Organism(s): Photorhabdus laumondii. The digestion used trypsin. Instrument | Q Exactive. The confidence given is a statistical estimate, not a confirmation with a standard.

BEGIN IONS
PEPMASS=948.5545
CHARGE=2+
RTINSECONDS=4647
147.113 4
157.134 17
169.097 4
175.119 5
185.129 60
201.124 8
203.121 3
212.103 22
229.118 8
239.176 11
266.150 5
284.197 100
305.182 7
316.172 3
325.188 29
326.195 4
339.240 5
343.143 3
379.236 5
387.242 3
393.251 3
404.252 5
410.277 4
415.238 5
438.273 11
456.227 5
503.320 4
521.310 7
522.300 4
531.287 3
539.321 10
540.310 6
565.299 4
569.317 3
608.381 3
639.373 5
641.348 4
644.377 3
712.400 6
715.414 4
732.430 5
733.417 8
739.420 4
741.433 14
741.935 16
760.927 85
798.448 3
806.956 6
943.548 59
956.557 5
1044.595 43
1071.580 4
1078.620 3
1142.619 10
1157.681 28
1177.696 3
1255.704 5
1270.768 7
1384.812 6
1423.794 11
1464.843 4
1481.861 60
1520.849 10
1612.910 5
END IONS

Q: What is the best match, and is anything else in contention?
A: AIVMPNLLTPITEVVSAK (highly likely)

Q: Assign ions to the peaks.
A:
y1: 147.11
a2: 157.13
b2: 185.13
y2-17: 201.12
int PN: 212.10
int EV: 229.12
b3: 284.20
y3: 305.18
int PNL: 325.19
int PNL+i: 326.20
int MPN: 343.14
a4: 387.24
y4: 404.25
b4: 415.24
int PNLL: 438.27
int MPNL: 456.23
y5: 503.32
int PNLLT: 539.32
int PITEV: 540.31
int PITEVV: 639.37
y14-18(2+): 732.43
y7: 733.42
b7: 739.42
y14(2+): 741.43
y14(2+)+i: 741.94
y15-17(2+): 798.45
y15(2+): 806.96
y9: 943.55
y10: 1044.60
y11: 1157.68
y12: 1270.77
y13: 1384.81
y14-17: 1464.84
y14: 1481.86
y15: 1612.91

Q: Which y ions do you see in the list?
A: y1, y3, y4, y5, y7, y9, y10, y11, y12, y13, y14 and y15.

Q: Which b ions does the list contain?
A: b2, b3, b4 and b7.